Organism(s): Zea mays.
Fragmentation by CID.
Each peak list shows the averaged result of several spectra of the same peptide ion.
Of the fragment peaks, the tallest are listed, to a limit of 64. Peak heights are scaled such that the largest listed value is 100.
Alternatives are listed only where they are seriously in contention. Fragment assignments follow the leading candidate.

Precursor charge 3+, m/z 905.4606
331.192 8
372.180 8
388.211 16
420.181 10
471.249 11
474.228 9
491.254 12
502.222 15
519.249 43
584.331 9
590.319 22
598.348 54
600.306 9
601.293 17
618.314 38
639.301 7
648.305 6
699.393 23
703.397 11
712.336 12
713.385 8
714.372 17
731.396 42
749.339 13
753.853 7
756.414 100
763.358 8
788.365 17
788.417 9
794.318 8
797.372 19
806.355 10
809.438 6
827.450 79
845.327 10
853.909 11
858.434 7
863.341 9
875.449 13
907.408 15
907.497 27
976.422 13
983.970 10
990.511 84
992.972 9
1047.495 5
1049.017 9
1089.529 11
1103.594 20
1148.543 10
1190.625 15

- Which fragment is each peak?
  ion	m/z
y3	331.192
y4	388.211
y6	598.348
y7	699.393
y8	756.414
y9	827.450
y10	990.511
y11	1103.594
y12	1190.625
y22++	1049.017
b4	420.181
b5	519.249
b6	618.314
b7	731.396
b8	788.417
b9	875.449
b11	1047.495
b12	1148.543
y9-H2O	809.438
b5-NH3	502.222
b6-H2O	600.306
b6-NH3	601.293
b7-H2O	713.385
b7-NH3	714.372
a5	491.254
a6	590.319
a7	703.397
internal-SANV	372.180

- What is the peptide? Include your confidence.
  FSANVVLGSGDTFAGTSLYAGTPLGPSK
Confidence: 99%
Lower-ranked matches: none